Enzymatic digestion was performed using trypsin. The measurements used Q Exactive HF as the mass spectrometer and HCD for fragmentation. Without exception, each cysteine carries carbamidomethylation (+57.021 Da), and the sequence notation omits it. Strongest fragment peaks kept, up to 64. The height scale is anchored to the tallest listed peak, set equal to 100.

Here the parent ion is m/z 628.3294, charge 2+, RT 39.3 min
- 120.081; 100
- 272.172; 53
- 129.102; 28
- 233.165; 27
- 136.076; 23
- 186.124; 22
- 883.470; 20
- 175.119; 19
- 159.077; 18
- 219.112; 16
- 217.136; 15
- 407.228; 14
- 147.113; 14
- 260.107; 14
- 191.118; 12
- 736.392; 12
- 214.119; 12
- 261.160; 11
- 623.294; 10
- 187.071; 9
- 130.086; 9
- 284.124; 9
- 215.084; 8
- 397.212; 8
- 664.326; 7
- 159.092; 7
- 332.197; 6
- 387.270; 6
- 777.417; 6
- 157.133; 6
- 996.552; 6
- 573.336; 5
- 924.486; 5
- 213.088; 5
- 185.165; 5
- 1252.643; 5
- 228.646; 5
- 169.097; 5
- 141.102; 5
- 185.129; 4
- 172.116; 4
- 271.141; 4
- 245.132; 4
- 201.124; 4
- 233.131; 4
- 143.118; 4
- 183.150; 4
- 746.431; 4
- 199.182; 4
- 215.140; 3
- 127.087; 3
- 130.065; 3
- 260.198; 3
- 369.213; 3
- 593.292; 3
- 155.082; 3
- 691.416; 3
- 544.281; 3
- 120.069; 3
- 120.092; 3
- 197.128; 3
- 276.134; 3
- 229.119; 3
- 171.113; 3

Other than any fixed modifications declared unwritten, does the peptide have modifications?
The answer is no.

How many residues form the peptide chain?
Its length is 11 residues.

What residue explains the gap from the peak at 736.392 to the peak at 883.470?
The residue mass of phenylalanine (F) is 147.068, which matches the gap of 147.078.

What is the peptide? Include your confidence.
GAMIFYADLVR (confidence 99%)

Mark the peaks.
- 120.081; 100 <immonium F>
- 272.172; 53 <unknown>
- 129.102; 28 <unknown>
- 233.165; 27 <unknown>
- 136.076; 23 <immonium Y>
- 186.124; 22 <unknown>
- 883.470; 20 <y7+>
- 175.119; 19 <y1+>
- 159.077; 18 <unknown>
- 219.112; 16 <unknown>
- 217.136; 15 <unknown>
- 407.228; 14 <unknown>
- 147.113; 14 <unknown>
- 260.107; 14 <b3+>
- 191.118; 12 <unknown>
- 736.392; 12 <y6+>
- 214.119; 12 <unknown>
- 261.160; 11 <unknown>
- 623.294; 10 <unknown>
- 187.071; 9 <unknown>
- 130.086; 9 <unknown>
- 284.124; 9 <unknown>
- 215.084; 8 <unknown>
- 397.212; 8 <unknown>
- 664.326; 7 <unknown>
- 159.092; 7 <unknown>
- 332.197; 6 <unknown>
- 387.270; 6 <y3+>
- 777.417; 6 <unknown>
- 157.133; 6 <unknown>
- 996.552; 6 <y8+>
- 573.336; 5 <y5+>
- 924.486; 5 <unknown>
- 213.088; 5 <unknown>
- 185.165; 5 <unknown>
- 1252.643; 5 <unknown>
- 228.646; 5 <unknown>
- 169.097; 5 <unknown>
- 141.102; 5 <unknown>
- 185.129; 4 <unknown>
- 172.116; 4 <unknown>
- 271.141; 4 <unknown>
- 245.132; 4 <unknown>
- 201.124; 4 <unknown>
- 233.131; 4 <unknown>
- 143.118; 4 <unknown>
- 183.150; 4 <unknown>
- 746.431; 4 <unknown>
- 199.182; 4 <unknown>
- 215.140; 3 <unknown>
- 127.087; 3 <unknown>
- 130.065; 3 <unknown>
- 260.198; 3 <unknown>
- 369.213; 3 <unknown>
- 593.292; 3 <unknown>
- 155.082; 3 <unknown>
- 691.416; 3 <unknown>
- 544.281; 3 <unknown>
- 120.069; 3 <unknown>
- 120.092; 3 <unknown>
- 197.128; 3 <unknown>
- 276.134; 3 <unknown>
- 229.119; 3 <unknown>
- 171.113; 3 <unknown>

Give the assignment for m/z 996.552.
Assignment for m/z 996.552: y8+, i.e. the last 8 residues (IFYADLVR), charge 1+.